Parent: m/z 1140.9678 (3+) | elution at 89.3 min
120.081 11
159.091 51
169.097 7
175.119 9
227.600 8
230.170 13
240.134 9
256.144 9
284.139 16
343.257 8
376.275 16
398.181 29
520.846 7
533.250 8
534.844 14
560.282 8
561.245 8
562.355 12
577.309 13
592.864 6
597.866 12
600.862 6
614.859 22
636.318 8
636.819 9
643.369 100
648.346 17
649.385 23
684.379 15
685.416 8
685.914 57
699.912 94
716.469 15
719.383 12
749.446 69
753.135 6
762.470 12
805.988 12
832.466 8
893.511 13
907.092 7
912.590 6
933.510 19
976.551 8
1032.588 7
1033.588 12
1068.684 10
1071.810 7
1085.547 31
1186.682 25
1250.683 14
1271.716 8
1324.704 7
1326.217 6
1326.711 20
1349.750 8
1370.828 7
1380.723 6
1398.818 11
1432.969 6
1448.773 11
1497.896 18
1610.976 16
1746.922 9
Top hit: (tmt)-K(tmt)EPVGVC(cam)GIVIPWNYPLM(ox)MLSWK(tmt)
How sure: 0.95
Could also be: none found
Modifications: a TMT 6/10/11-plex tag on the N-terminus, a TMT 6/10/11-plex tag on K1, carbamidomethylation on C7, oxidation on M18 and a TMT 6/10/11-plex tag on K23
Chemical formula: C152[13C]12H257N32[15N]3O37S3
Theoretical neutral mass: 3419.8780 Da
Error: +1.0 ppm
Share of listed intensity explained: 62%
Bond coverage: 14 of 22
Protein: Cytosolic 10-formyltetrahydrofolate dehydrogenase (Aldh1l1, Q8R0Y6)
Species: Mus musculus
Neutral mass: 3419.882 Da
Residues whose order the peaks leave open: K1-E2, P3-V4, G5-V6, P12-Y15, P16-M18
Labelled peaks: 376.275 -> y1; 562.355 -> y2; 649.385 -> y3; 762.470 -> y4; 893.511 -> y5; 1250.683 -> y8; 716.469 -> b2; 912.590 -> b4; 1068.684 -> b6; 534.844 -> b6^2+; 614.859 -> b7^2+; 643.369 -> b8^2+; 1398.818 -> b9; 699.912 -> b9^2+; 1497.896 -> b10; 749.446 -> b10^2+; 1610.976 -> b11; 805.988 -> b11^2+; 976.551 -> y6-64; 1186.682 -> y8-64; 1349.750 -> y9-64; 1746.922 -> y12-64; 1370.828 -> a9; 256.144 -> PW-28 internal; 284.139 -> PW internal; 398.181 -> PWN internal; 561.245 -> PWNY internal; 159.091 -> immonium W; 230.170 -> whole tag

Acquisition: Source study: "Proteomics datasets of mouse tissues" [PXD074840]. Sample origin: Mus musculus. Sample details: strain: C57BL/6N; sex: male and female mixed in TMT set. The proteins underwent trypsin digestion. Instrument: Orbitrap Exploris 240 (fragmentation by HCD).